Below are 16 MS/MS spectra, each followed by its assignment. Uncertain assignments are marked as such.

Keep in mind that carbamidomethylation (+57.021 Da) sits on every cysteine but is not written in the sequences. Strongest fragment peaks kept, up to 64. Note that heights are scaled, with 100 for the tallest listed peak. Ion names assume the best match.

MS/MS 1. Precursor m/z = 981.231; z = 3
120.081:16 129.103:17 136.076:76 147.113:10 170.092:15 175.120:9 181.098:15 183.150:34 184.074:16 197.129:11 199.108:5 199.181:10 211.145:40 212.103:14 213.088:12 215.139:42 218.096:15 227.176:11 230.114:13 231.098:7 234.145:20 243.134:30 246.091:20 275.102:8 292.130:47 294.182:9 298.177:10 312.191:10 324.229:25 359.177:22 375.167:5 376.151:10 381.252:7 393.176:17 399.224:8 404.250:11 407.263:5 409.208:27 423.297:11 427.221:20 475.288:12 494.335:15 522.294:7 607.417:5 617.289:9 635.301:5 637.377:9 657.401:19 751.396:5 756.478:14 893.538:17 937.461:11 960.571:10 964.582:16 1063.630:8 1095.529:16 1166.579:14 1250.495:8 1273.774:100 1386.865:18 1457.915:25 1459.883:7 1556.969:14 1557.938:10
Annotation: 136.076 immonium Y, 175.120 y(1), 215.139 a(2), 243.134 b(2), 294.182 TPL-H2O internal, 298.177 PLS internal, 312.191 TPL internal, 324.229 PLL internal, 375.167 YQT-H2O internal, 381.252 VALP internal, 393.176 YQT internal, 399.224 TPLS internal, 423.297 PLLV internal, 427.221 PLSE internal, 494.335 PLLVA internal, 607.417 PLLVAL internal, 617.289 b(5)-H2O, 635.301 b(5), 657.401 y(7), 756.478 y(8), 893.538 y(9), 964.582 y(10), 1063.630 y(11), 1273.774 y(13), 1386.865 y(14), 1457.915 y(15), 1556.969 y(16)
Top hit: EIYQTPLSEPLLVALPIVAHVGAGLLAR isolated at M+1, 90%
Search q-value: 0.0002

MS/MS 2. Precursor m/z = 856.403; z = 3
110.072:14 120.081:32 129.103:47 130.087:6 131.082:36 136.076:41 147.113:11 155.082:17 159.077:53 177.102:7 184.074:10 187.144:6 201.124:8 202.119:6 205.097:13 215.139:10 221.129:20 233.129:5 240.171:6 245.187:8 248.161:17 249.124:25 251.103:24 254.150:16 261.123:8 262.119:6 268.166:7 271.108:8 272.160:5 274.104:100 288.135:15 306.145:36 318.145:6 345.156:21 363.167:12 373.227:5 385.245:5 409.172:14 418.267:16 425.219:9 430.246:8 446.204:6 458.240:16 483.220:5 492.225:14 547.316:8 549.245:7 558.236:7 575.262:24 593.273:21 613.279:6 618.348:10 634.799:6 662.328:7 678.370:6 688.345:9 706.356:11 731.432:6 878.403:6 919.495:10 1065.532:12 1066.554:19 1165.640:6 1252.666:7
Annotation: 110.072 immonium H, 120.081 immonium F, 129.103 y(1)-H2O, 130.087 y(1)-NH3, 131.082 a(2), 136.076 immonium Y, 147.113 y(1), 155.082 PG internal, 159.077 b(2), 177.102 FG-CO internal, 187.144 IT-CO internal, 201.124 y(4)-NH3++, 205.097 FG internal, 215.139 IT internal, 233.129 YP-CO internal, 248.161 y(2), 254.150 GIT-H2O internal, 261.123 YP internal, 268.166 PGI internal, 272.160 GIT internal, 274.104 b(3), 318.145 YPG internal, 418.267 y(4), 547.316 y(5), 618.348 y(6), 731.432 y(7), 919.495 y(9), 1065.532 y(21)++, 1066.554 y(10), 1165.640 y(11), 1252.666 y(12)
Top hit: SADYPGITEDAGHSVFGMLAEGLTK isolated at M+1, 99%
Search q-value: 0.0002

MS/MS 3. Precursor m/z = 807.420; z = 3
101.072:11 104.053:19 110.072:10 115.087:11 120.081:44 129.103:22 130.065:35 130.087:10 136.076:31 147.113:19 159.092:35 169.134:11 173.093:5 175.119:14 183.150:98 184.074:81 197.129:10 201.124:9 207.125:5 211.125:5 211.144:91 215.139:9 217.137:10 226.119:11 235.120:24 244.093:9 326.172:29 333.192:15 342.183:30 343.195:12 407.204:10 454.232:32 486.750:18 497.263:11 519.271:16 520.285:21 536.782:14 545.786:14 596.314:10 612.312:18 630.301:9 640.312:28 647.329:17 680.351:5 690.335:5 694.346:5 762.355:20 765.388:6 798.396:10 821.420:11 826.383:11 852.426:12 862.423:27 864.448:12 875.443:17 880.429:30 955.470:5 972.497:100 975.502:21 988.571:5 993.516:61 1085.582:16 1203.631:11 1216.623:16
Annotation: 101.072 immonium Q, 104.053 immonium M, 110.072 immonium H, 129.103 y(1)-H2O, 130.087 y(1)-NH3, 147.113 y(1), 159.092 immonium W, 173.093 b(2), 183.150 LP-CO internal, 201.124 LS internal, 207.125 PH-CO internal, 211.144 LP internal, 235.120 PH internal, 244.093 DQ internal, 326.172 PLD internal, 333.192 y(2), 342.183 PIM internal, 407.204 b(4), 454.232 PLDQ internal, 486.750 y(7)++, 497.263 b(9)++, 519.271 y(3), 520.285 b(5), 536.782 b(10)-H2O++, 545.786 b(10)++, 630.301 y(4)-NH3, 640.312 PLDQW internal, 647.329 y(4), 694.346 b(7), 762.355 y(5), 826.383 PLDQWW internal, 862.423 b(8)-H2O, 875.443 y(6), 880.429 b(8), 955.470 y(7)-NH3, 972.497 y(7), 975.502 b(9)-H2O, 993.516 b(9), 1085.582 y(8), 1216.623 y(9)
Top hit: TAPHLSSWLPIMLPLDQWWK isolated at M+1, 99%
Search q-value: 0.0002

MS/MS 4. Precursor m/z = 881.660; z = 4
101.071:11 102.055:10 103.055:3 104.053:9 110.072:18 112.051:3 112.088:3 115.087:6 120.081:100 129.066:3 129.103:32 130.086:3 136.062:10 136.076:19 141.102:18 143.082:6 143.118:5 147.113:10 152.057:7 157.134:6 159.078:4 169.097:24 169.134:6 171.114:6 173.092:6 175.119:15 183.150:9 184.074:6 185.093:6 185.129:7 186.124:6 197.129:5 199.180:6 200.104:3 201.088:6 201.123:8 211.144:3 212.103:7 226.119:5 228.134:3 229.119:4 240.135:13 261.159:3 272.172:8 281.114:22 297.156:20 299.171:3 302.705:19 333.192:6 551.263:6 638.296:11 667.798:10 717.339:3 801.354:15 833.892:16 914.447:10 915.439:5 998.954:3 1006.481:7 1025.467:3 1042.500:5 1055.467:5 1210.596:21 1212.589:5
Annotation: 101.071 immonium Q, 104.053 immonium M, 110.072 immonium H, 112.088 immonium R-NH3, 120.081 immonium F, 136.076 immonium Y, 175.119 y(1), 240.135 APA internal, 297.156 PAQ internal, 551.263 y(5), 638.296 y(6), 801.354 y(7), 914.447 y(8), 1006.481 b(18)-H3PO4++, 1025.467 y(9)-NH3, 1042.500 y(9), 1055.467 b(18)++, 1210.596 y(11)
Top hit: RKS(ph)STFIDGIHDVTDQDNMAPAQLYSTMSGR isolated at M+2, 25%; else RKSS(ph)TFIDGIHDVTDQDNMAPAQLYSTMSGR isolated at M+2, 25%; else RKSSTFIDGIHDVT(ph)DQDNMAPAQLYSTMSGR isolated at M+2, 25%; else RKSST(ph)FIDGIHDVTDQDNMAPAQLYSTMSGR isolated at M+2, 15%
The site of the modification is ambiguous.

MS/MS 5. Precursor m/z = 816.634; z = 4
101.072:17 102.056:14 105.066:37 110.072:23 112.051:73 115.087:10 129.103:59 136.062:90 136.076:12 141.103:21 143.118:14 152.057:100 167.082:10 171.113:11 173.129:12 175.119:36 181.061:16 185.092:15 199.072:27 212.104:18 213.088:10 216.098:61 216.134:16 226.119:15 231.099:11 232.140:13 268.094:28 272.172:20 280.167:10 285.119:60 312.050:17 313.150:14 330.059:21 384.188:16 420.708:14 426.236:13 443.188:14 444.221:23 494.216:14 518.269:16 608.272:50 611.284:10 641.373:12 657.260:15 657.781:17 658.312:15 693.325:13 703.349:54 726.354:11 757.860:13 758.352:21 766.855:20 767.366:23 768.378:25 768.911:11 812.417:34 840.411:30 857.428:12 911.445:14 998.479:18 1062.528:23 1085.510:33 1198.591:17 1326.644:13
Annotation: 101.072 immonium Q, 110.072 immonium H, 175.119 y(1), 199.072 b(2)-NH3, 216.098 b(2), 285.119 b(3)-H3PO4, 313.150 PNT internal, 384.188 b(4)-H3PO4, 420.708 y(8)++, 426.236 PSIQ internal, 444.221 y(4)-NH3, 518.269 y(5), 703.349 y(7), 812.417 y(16)++, 840.411 y(8), 911.445 y(9), 998.479 y(10), 1062.528 y(21)++, 1085.510 y(11), 1198.591 y(12), 1326.644 y(13)
Top hit: SQS(ph)VDGGNVSKPNTSTPSIQLSSAHGQGSAQR isolated at M+1, 35%; else SQSVDGGNVS(ph)KPNTSTPSIQLSSAHGQGSAQR isolated at M+1, 35%; else SQSVDGGNVSKPNTST(ph)PSIQLSSAHGQGSAQR isolated at M+1, 10%; else SQSVDGGNVSKPNTS(ph)TPSIQLSSAHGQGSAQR isolated at M+1, 5%
The site of the modification is ambiguous.

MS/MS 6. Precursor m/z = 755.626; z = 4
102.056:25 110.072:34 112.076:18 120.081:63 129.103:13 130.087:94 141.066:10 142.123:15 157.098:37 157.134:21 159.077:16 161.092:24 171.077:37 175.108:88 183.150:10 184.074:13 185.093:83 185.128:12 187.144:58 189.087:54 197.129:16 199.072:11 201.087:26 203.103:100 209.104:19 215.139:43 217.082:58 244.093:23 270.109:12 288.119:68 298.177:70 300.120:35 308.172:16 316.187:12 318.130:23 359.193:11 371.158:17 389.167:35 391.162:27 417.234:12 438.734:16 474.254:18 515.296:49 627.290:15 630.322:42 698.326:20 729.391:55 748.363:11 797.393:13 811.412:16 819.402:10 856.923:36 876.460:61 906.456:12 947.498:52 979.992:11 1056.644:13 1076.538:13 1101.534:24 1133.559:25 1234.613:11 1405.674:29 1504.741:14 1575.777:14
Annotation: 102.056 immonium E, 110.072 immonium H, 120.081 immonium F, 129.103 y(1)-H2O, 130.087 y(1)-NH3, 141.066 TG-H2O internal, 157.098 VG internal, 157.134 AI-CO internal, 159.077 TG internal, 161.092 TS-CO internal, 171.077 TS-H2O internal, 175.108 a(2), 185.093 b(2)-H2O, 185.128 AI internal, 187.144 TI-CO internal, 189.087 TS internal, 197.129 TI-H2O internal, 199.072 SE-H2O internal, 201.087 EA internal, 203.103 b(2), 209.104 HA internal, 215.139 TI internal, 217.082 SE internal, 244.093 NE internal, 270.109 SEA-H2O internal, 288.119 SEA internal, 298.177 b(3)-H2O, 300.120 TSE-H2O internal, 308.172 VHA internal, 316.187 b(3), 318.130 TSE internal, 359.193 y(3), 389.167 TSEA internal, 391.162 NEF internal, 417.234 b(4), 438.734 y(7)++, 474.254 y(8)++, 515.296 y(4), 630.322 y(5), 729.391 y(6), 856.923 y(16)++, 876.460 y(7), 906.456 y(17)++, 947.498 y(8), 979.992 y(18)++, 1076.538 y(9), 1101.534 y(20)++, 1133.559 y(10), 1234.613 y(11), 1405.674 y(13), 1504.741 y(14), 1575.777 y(15)
Top hit: TTITSEAINEFVHAVGNTGEAFVDRPDK isolated at M+1, 98%
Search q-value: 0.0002

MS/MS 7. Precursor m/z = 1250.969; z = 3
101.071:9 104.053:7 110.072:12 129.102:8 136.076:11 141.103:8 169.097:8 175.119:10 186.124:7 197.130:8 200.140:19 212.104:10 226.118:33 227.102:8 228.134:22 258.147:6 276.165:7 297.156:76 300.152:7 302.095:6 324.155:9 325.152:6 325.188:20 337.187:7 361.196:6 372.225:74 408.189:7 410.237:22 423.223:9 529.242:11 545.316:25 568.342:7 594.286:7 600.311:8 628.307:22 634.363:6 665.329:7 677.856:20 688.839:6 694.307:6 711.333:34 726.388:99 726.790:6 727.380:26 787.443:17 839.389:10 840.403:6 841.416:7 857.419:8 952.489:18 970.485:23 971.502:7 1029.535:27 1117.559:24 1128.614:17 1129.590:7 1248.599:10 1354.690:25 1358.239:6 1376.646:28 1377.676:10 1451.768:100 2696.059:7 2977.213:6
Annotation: 101.071 immonium Q, 104.053 immonium M, 110.072 immonium H, 136.076 immonium Y, 141.103 PA-CO internal, 169.097 PA internal, 175.119 y(1), 200.140 VQ-CO internal, 226.118 QP internal, 227.102 PE internal, 228.134 VQ internal, 297.156 QPA internal, 300.152 IEG internal, 302.095 EGD internal, 324.155 PPE internal, 361.196 y(2), 410.237 PAQI internal, 423.223 PPEV internal, 529.242 b(4), 545.316 y(4), 594.286 PPEVGN internal, 600.311 a(5), 628.307 b(5), 677.856 y(12)++, 688.839 b(11)++, 726.388 y(13)++, 787.443 y(6), 839.389 b(7)-H2O, 840.403 b(7)-NH3, 857.419 b(7), 952.489 b(8)-H2O, 970.485 b(8), 1029.535 y(9), 1117.559 b(9), 1128.614 y(10), 1248.599 b(10), 1354.690 y(12), 1376.646 b(11), 1451.768 y(13)
Top hit: VEYHVQTIFMQPAQIEGDVLPPEVGNAIEALWR isolated at M+1, 80%; else VEYHVQTIFMQPAQ(deam)IEGDVLPPEVGNAIEALWR, 10%
Deamidation and a 13C precursor both add about 1 Da.

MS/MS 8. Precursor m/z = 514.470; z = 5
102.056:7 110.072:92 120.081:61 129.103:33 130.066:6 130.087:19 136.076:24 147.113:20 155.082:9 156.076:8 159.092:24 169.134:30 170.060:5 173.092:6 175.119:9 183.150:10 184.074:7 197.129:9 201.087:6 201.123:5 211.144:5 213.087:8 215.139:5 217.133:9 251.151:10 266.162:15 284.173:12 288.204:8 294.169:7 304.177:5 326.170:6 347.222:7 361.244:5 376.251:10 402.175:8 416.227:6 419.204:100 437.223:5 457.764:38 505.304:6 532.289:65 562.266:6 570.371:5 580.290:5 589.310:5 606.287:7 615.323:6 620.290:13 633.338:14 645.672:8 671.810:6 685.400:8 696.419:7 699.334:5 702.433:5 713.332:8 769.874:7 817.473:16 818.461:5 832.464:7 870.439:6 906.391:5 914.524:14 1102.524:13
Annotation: 102.056 immonium E, 110.072 immonium H, 120.081 immonium F, 129.103 y(1)-H2O, 130.087 y(1)-NH3, 147.113 y(1), 159.092 immonium W, 169.134 PV-CO internal, 197.129 PV internal, 215.139 LT internal, 251.151 LH internal, 266.162 y(2)-H2O, 284.173 y(2), 304.177 b(2), 402.175 b(3)-NH3, 416.227 b(10)+++, 419.204 b(3), 532.289 b(4), 580.290 y(13)+++, 615.323 b(5)-H2O, 633.338 b(5), 645.672 y(15)+++, 696.419 y(5)
Top hit: RFDLTPVFNREETEHWLLHK isolated at M+1, 80%; else RFDLTPVFN(deam)REETEHWLLHK, 10%
Deamidation and a 13C precursor both add about 1 Da.

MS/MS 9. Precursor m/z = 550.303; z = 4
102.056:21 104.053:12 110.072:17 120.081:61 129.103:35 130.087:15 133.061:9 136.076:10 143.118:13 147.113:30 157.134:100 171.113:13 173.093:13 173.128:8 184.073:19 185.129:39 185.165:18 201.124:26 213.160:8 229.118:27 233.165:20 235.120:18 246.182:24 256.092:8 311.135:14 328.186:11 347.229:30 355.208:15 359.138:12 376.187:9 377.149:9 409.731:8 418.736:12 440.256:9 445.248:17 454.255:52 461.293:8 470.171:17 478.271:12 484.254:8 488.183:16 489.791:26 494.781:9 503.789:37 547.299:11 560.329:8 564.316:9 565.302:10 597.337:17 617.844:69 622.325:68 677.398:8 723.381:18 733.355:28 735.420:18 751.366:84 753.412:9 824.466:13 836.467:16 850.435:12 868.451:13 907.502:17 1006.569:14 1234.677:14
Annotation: 102.056 immonium E, 104.053 immonium M, 110.072 immonium H, 129.103 y(1)-H2O, 130.087 y(1)-NH3, 143.118 GI-CO internal, 147.113 y(1), 157.134 a(2), 171.113 GI internal, 173.093 TA internal, 173.128 TV-CO internal, 185.129 b(2), 185.165 VL-CO internal, 201.124 TV internal, 213.160 VL internal, 229.118 LD internal, 246.182 y(2), 328.186 VLD internal, 347.229 y(3), 376.187 y(7)++, 377.149 GSMT internal, 409.731 b(8)-H2O++, 418.736 b(8)++, 445.248 b(9)-H2O++, 454.255 b(9)++, 478.271 y(4), 494.781 b(10)-H2O++, 503.789 b(10)++, 547.299 b(5)-H2O, 560.329 b(11)++, 617.844 b(12)++, 723.381 y(14)-NH3++, 733.355 y(7)-H2O, 735.420 b(7), 751.366 y(7), 836.467 b(8), 850.435 y(8), 907.502 b(9), 1006.569 b(10), 1234.677 b(12)
Top hit: ALDKHGITAVLDLVEGSMTVK isolated at M+1, 99%
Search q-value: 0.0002

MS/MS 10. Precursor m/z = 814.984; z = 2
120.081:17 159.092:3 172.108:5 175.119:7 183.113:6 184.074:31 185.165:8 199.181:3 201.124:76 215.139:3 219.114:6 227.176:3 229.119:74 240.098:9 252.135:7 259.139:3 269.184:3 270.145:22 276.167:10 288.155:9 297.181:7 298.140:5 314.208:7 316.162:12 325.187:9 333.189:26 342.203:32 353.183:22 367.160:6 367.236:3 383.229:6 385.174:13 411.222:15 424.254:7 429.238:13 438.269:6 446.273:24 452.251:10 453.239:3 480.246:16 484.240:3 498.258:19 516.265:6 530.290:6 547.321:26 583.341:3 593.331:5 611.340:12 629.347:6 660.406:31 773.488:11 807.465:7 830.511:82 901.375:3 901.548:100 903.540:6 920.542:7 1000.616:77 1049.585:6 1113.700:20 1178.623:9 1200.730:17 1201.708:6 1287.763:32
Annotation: 172.108 y(1)-NH3, 199.181 LI-CO internal, 201.124 a(2), 215.139 LT internal, 227.176 LI internal, 229.119 b(2), 259.139 y(2)-NH3, 270.145 ISS-H2O internal, 276.167 y(2), 288.155 ISS internal, 314.208 a(3), 316.162 y(3)-NH3, 333.189 y(3), 342.203 b(3), 411.222 b(4)-H2O, 429.238 b(4), 446.273 y(4), 498.258 b(5)-H2O, 516.265 b(5), 530.290 y(5)-NH3, 547.321 y(5), 611.340 b(6)-H2O, 629.347 b(6), 660.406 y(6), 773.488 y(7), 830.511 y(8), 901.548 y(9), 1000.616 y(10), 1113.700 y(11), 1200.730 y(12), 1287.763 y(13)
Top hit: DLISSLVAGLLTIGSR(me), 75%

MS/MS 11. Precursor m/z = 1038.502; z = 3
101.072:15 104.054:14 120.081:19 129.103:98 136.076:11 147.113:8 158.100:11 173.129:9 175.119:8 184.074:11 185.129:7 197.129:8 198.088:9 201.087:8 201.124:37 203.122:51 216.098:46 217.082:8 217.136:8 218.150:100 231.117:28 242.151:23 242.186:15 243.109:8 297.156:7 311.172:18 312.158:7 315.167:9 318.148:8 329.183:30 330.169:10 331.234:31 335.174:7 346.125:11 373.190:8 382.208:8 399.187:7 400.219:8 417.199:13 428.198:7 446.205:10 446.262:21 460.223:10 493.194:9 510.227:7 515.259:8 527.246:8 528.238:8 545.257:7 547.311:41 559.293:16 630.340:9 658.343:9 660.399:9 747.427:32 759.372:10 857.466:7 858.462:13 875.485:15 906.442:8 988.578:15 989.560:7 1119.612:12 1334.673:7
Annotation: 101.072 immonium Q, 104.054 immonium M, 120.081 immonium F, 185.129 LA internal, 198.088 SQ-H2O internal, 201.087 AE internal, 201.124 y(2)-NH3, 203.122 a(2), 216.098 SQ internal, 217.082 TD internal, 218.150 y(2), 231.117 b(2), 242.151 QL internal, 242.186 IK internal, 243.109 NQ internal, 297.156 VSQ-H2O internal, 311.172 SQL-H2O internal, 312.158 ITD-H2O internal, 315.167 VSQ internal, 318.148 b(3), 329.183 SQL internal, 330.169 ITD internal, 331.234 y(3), 346.125 TED internal, 373.190 QML internal, 400.219 SQLA internal, 417.199 SITD internal, 428.198 b(4)-H2O, 446.205 b(4), 446.262 y(4), 460.223 SQML internal, 493.194 FTED internal, 547.311 y(5), 559.293 b(5), 660.399 y(6), 747.427 y(7), 759.372 b(7), 858.462 y(8)-NH3, 875.485 y(8), 906.442 b(8), 988.578 y(9), 1119.612 y(10)
Top hit: MVSQLAEFTEDLGNQNSQMLQSITDIKA isolated at M+2, 35%; else MVSQLAEFTEDLGN(deam)QNSQMLQSITDIKA isolated at M+1, 25%; else MVSQLAEFTEDLGNQN(deam)SQMLQSITDIKA isolated at M+1, 25%; else MVSQLAEFTEDLGNQ(deam)NSQMLQSITDIKA isolated at M+1, 10%
Deamidation and a 13C precursor both add about 1 Da.

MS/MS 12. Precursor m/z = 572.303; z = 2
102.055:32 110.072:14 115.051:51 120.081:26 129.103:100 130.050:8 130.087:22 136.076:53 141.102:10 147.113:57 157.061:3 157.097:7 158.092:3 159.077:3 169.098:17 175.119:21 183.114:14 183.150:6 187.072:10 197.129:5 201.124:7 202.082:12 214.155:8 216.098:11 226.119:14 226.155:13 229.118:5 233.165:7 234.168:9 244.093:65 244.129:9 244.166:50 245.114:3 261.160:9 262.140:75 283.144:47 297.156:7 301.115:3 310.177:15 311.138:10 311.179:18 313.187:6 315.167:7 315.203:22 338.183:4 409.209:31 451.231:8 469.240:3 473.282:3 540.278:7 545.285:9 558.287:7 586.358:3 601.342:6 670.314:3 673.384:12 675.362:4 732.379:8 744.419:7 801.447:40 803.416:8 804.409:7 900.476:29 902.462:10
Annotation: 102.055 immonium E, 115.051 b(2), 129.103 y(1)-H2O, 130.087 y(1)-NH3, 147.113 y(1), 216.098 a(3), 226.155 y(2)-H2O, 244.093 b(3), 244.166 y(2), 315.167 VGAS internal, 315.203 y(3), 586.358 y(6), 673.384 y(7), 744.419 y(8), 801.447 y(9)
Top hit: GGEVGASSALAPK, 99%
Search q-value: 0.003
Cleavage: one end was not made by the enzyme

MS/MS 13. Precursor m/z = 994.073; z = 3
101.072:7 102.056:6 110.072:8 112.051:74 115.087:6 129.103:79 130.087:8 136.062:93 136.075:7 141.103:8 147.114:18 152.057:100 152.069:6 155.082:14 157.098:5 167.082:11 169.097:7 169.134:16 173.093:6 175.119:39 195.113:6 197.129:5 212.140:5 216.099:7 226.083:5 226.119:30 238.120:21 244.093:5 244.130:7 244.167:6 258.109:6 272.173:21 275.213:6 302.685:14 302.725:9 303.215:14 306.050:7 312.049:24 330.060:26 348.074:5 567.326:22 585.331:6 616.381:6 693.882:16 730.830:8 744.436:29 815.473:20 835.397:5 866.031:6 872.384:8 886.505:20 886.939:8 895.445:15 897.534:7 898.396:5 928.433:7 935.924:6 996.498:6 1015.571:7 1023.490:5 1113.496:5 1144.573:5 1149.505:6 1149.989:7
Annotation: 101.072 immonium Q, 102.056 immonium E, 175.119 y(1), 303.215 y(2), 616.381 y(5), 744.436 y(7), 815.473 y(8), 886.505 y(9), 1015.571 y(10), 1113.496 b(10), 1144.573 y(11)
Top hit: KVEQPSEDEAES(ph)ES(ph)EEEAAGALAEKR isolated at M+2, 55%; else KVEQ(deam)PSEDEAES(ph)ES(ph)EEEAAGALAEKR isolated at M+1, 25%; else KVEQPS(ph)EDEAES(ph)ESEEEAAGALAEKR isolated at M+2, 5%

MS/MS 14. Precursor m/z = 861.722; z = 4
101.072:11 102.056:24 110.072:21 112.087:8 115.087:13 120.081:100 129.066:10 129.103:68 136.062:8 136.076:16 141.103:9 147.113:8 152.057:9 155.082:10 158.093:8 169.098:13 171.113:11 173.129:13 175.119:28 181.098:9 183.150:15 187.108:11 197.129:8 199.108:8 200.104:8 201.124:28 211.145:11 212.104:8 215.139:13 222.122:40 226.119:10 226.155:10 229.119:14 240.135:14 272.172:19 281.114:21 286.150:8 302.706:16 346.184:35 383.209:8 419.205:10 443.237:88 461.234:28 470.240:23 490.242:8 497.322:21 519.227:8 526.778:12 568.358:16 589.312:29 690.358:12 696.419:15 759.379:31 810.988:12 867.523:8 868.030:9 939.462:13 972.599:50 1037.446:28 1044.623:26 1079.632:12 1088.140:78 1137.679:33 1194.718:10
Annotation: 101.072 immonium Q, 112.087 immonium R-NH3, 120.081 immonium F, 141.103 AP-CO internal, 158.093 y(1)-NH3, 169.098 AP internal, 171.113 AV internal, 173.129 VT-CO internal, 175.119 y(1), 181.098 PT-H2O internal, 183.150 PL-CO internal, 187.108 VS internal, 197.129 PV internal, 199.108 PT internal, 200.104 QA internal, 201.124 VT internal, 211.145 PL internal, 215.139 TL internal, 226.155 PK internal, 272.172 y(2), 286.150 b(5)-H2O++, 419.205 b(3), 490.242 b(4), 497.322 y(4), 519.227 b(9)-H2O++, 568.358 y(5), 589.312 b(5), 690.358 b(6), 696.419 y(6), 759.379 b(7)-H3PO4, 810.988 y(15)++, 867.523 y(16)++, 868.030 y(16)++ iso1, 972.599 y(18)++, 1037.446 b(9)-H2O, 1044.623 y(20)++, 1079.632 y(21)-NH3++, 1088.140 y(21)++, 1137.679 y(22)++
Top hit: RFDAVTS(ph)PTLVSGSPLITSRPVTVAIQAPKPR isolated at M+2, 95%
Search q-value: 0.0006

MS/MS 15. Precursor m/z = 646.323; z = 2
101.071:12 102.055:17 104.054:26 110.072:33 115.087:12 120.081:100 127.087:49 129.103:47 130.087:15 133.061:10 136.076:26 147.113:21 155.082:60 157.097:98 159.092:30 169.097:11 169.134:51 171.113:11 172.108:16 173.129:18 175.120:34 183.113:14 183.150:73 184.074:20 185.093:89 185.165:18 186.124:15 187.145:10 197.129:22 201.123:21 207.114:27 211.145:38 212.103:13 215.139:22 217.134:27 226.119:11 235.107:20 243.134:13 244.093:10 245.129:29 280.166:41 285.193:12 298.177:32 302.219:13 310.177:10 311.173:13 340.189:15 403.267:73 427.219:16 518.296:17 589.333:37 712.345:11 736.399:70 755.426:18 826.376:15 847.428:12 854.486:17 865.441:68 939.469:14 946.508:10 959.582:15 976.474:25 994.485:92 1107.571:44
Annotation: 102.055 immonium E, 120.081 immonium F, 157.097 a(2), 172.108 y(1)-NH3, 183.150 PL-CO internal, 185.093 b(2), 187.145 TL-CO internal, 197.129 TL-H2O internal, 211.145 PL internal, 215.139 TL internal, 243.134 LE internal, 280.166 b(3)-H2O, 285.193 y(2)-NH3, 298.177 b(3), 302.219 y(2), 340.189 PLE internal, 403.267 y(3), 427.219 b(4), 518.296 y(4), 589.333 y(5), 736.399 y(6), 847.428 y(7)-H2O, 865.441 y(7), 976.474 y(8)-H2O, 994.485 y(8), 1107.571 y(9)
Top hit: SPLEEFADTLR(me), 70%; else SPLEEFAD(me)TLR, 5%
The site of the modification is ambiguous.

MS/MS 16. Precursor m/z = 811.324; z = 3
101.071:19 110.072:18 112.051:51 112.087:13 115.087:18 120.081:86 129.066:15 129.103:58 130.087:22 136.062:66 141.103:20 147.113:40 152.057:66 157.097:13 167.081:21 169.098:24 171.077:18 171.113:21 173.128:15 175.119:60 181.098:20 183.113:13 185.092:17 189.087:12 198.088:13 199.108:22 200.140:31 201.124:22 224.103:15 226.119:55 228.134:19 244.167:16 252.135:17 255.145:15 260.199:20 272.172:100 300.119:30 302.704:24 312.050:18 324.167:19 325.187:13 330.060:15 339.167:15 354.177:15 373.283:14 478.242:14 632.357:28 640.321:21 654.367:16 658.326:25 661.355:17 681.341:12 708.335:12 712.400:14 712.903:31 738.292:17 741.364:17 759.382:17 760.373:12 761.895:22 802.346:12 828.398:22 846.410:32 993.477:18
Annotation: 101.071 a(2), 112.087 immonium R-NH3, 120.081 immonium F, 129.066 b(2), 175.119 y(1), 198.088 b(3)-H3PO4, 255.145 y(2)-NH3, 272.172 y(2), 300.119 PSD internal, 640.321 y(6)-H2O, 658.326 y(6), 741.364 y(7)-H2O, 759.382 y(7), 828.398 y(8)-H2O, 846.410 y(8), 993.477 y(9)
Top hit: GAS(ph)PSDFGTPTSAT(ph)FSTGQNSPR isolated at M+2, 25%; else GAS(ph)PSDFGTPTS(ph)ATFSTGQNSPR isolated at M+2, 20%; else GAS(ph)PSDFGTPT(ph)SATFSTGQNSPR isolated at M+2, 10%; else GASPSDFGT(ph)PTSAT(ph)FSTGQNSPR isolated at M+2, 10%
The site of the modification is ambiguous.

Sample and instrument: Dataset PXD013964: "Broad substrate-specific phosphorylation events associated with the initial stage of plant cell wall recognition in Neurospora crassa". Source organism: Neurospora crassa. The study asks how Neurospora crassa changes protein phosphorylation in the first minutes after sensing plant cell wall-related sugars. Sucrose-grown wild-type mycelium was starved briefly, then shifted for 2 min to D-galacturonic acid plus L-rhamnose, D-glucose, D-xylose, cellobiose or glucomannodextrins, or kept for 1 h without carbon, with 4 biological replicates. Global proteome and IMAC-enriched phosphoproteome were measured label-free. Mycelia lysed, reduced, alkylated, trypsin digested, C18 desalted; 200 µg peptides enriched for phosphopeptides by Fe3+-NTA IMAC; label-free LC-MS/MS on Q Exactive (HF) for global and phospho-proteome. Protein cleavage by trypsin.